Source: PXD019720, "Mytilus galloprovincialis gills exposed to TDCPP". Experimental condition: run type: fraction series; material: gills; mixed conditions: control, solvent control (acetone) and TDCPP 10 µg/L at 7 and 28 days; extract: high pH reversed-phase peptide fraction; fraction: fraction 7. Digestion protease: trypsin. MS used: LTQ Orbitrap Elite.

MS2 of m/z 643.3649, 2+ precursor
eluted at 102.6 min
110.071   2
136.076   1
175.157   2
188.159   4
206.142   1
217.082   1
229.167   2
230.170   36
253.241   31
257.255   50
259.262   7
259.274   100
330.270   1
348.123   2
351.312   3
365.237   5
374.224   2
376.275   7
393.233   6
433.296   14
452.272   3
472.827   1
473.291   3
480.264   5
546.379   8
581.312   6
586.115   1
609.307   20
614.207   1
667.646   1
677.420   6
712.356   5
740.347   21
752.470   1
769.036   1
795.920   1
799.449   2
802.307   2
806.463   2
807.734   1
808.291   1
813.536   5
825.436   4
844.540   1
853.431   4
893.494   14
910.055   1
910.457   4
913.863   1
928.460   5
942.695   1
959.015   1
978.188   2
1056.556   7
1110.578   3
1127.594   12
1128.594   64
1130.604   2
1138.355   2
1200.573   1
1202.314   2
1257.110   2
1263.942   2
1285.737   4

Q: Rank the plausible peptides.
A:
* [+229.1629]-YSEMIGK[+229.1629] [high]

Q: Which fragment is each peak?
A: 376.275 [y1], 433.296 [y2], 546.379 [y3], 677.420 [y4], 806.463 [y5], 893.494 [y6], 393.233 [b1], 480.264 [b2], 609.307 [b3], 740.347 [b4], 853.431 [b5], 910.457 [b6], 365.237 [a1], 452.272 [a2], 581.312 [a3], 712.356 [a4], 825.436 [a5], 348.123 [internal SEM], 136.076 [Y immonium], 230.170 [intact tag]

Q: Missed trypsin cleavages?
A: No missed sites.